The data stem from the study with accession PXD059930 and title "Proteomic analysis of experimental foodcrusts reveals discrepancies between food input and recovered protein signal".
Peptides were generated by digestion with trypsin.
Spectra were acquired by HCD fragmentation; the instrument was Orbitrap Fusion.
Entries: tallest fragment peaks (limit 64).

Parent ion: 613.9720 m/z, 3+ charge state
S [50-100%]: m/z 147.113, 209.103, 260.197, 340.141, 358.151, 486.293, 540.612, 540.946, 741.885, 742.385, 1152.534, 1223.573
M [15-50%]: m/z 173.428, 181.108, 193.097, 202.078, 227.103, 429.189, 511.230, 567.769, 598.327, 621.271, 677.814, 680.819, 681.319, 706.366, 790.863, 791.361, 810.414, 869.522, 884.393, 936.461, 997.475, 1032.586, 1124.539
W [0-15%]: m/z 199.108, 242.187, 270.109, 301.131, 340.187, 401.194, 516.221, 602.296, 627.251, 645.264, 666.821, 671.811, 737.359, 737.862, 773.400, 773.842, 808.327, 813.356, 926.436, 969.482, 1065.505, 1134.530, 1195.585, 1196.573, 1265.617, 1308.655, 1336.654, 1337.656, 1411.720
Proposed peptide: GYHASEYYNRIPELK
Assignment confidence: confident
Modified residues: none | Monoisotopic mass: 1838.8951 Da | Intensity explained: 67% | Cleavages seen: 11 of 14 | Observed mass: 1838.894 Da
Peak annotations: [(147.11, "y1"), (181.11, "internal HA-CO"), (193.10, "a2"), (199.11, "internal PE-CO"), (209.10, "internal HA"), (227.10, "internal PE"), (242.19, "y2-H2O"), (260.20, "y2"), (301.13, "internal YH"), (340.14, "b3-H2O"), (340.19, "internal IPE"), (358.15, "b3"), (401.19, "a4"), (429.19, "b4"), (486.29, "y4"), (516.22, "b5"), (540.61, "y13^3+"), (540.95, "y13^3+ iso1"), (598.33, "y9^2+"), (621.27, "b10^2+"), (627.25, "b6-H2O"), (645.26, "b6"), (677.81, "b11^2+"), (706.37, "y11^2+"), (741.89, "y12^2+"), (742.39, "y12^2+ iso1"), (790.86, "b13^2+"), (791.36, "b13^2+ iso1"), (808.33, "b7"), (810.41, "y13^2+"), (869.52, "y7"), (1032.59, "y8"), (1411.72, "y11")]